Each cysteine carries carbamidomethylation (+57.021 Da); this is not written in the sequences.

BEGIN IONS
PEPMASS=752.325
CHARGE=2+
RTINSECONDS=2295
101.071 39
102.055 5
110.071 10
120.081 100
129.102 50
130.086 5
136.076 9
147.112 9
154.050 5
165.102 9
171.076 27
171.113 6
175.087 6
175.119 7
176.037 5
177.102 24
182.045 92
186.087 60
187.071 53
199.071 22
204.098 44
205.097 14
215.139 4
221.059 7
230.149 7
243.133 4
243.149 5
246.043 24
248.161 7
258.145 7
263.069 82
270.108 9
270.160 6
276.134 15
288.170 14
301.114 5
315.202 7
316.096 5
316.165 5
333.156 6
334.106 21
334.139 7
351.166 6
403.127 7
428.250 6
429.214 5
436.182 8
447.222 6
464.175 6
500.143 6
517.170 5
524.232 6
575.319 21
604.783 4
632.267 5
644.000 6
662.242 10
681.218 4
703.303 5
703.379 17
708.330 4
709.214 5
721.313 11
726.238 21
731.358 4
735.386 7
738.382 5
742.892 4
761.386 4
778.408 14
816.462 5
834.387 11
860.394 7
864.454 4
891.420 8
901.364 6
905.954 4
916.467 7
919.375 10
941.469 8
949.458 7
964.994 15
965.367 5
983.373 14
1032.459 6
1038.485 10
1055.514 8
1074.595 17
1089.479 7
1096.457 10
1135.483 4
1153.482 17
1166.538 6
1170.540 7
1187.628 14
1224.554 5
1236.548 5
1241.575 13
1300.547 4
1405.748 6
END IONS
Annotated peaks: 204.098 = y2, 351.166 = y3, 778.408 = y7, 941.469 = y8, 1055.514 = y9, 1170.540 = y10, 1241.575 = y11, 263.069 = b2, 334.106 = b3, 726.238 = b6, 983.373 = b8, 1096.457 = b9, 1153.482 = b10, 1300.547 = b11, 186.087 = y2-H2O, 187.071 = y2-NH3, 333.156 = y3-H2O, 334.139 = y3-NH3, 761.386 = y7-NH3, 1038.485 = y9-NH3, 1224.554 = y11-NH3, 199.071 = b2-CH4SO, 270.108 = b3-CH4SO, 316.096 = b3-H2O, 662.242 = b6-CH4SO, 709.214 = b6-NH3, 919.375 = b8-CH4SO, 965.367 = b8-H2O, 1032.459 = b9-CH4SO, 1089.479 = b10-CH4SO, 1236.548 = b11-CH4SO, 301.114 = int. AS(fo)N, 428.250 = int. KELG, 447.222 = int. ELGF, 464.175 = int. AS(fo)NY, 101.071 = immonium Q, 102.055 = immonium E, 120.081 = immonium F, 136.076 = immonium Y
First choice: DM(ox)AS(fo)NYKELGFQG
Posterior probability: 90%
Also possible: none found
Modified residues: oxidation on M2 and formylation on S4
Calculated mass: 1502.6348 Da
Matched intensity: 51%
Backbone bonds with an ion: 9 of 12
Taxon: Homo sapiens
Precursor neutral mass: 1502.635 Da
Order taken from the database: D1-M2, K7-E8, Q12-G13

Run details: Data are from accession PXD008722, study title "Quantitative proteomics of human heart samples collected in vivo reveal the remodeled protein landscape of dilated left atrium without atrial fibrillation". This one is from Homo sapiens. Sample conditions: material: right atrium biopsy; clinical group: mitral valve regurgitation; fraction: 12. The enzyme used for digestion was trypsin. Acquired on Q Exactive with HCD.